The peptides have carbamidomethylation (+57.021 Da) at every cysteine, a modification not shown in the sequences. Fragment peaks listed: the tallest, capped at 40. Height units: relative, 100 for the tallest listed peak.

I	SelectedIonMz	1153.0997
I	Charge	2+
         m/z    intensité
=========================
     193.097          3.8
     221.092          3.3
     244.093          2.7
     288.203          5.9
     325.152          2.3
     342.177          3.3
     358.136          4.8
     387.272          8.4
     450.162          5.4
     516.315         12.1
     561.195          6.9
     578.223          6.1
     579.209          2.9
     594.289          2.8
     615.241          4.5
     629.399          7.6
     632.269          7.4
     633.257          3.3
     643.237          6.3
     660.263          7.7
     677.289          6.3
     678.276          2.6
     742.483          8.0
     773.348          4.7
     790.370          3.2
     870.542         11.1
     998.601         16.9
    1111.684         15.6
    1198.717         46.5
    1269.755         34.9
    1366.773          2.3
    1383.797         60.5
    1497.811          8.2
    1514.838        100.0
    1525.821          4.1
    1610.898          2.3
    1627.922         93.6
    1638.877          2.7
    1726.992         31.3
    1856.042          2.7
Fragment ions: 288.203: y2 | 387.272: y3 | 516.315: y4 | 629.399: y5 | 742.483: y6 | 870.542: y7 | 998.601: y8 | 1111.684: y9 | 1198.717: y10 | 1269.755: y11 | 1383.797: y12 | 1514.838: y13 | 1627.922: y14 | 1726.992: y15 | 221.092: b2 | 450.162: b4 | 578.223: b5 | 677.289: b6 | 790.370: b7 | 1366.773: y12-NH3 | 1497.811: y13-NH3 | 1610.898: y14-NH3 | 561.195: b5-NH3 | 660.263: b6-NH3 | 773.348: b7-NH3 | 193.097: a2 | 342.177: int. NQV | 358.136: int. DNQ
Candidates:
1. GYDNQVIMNASLQQLIEVLR with an M+1 precursor (confidence 0.90)
Mods: none; Elemental formula: C100H166N28O32S; Matched intensity: 92%; Bonds covered: 16 of 19; Protein's organism: Saccharomyces cerevisiae; Order taken from the database: G1-Y2, D3-N4, L19-R20

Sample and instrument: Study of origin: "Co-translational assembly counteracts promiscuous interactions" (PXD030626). The sample was sourced from Saccharomyces cerevisiae. The sample: material: affinity pull-down eluate. Proteins were digested with trypsin. The instrument in this experiment was Orbitrap Fusion Lumos. The software merged each recognised isotope cluster into one peak at charge 1.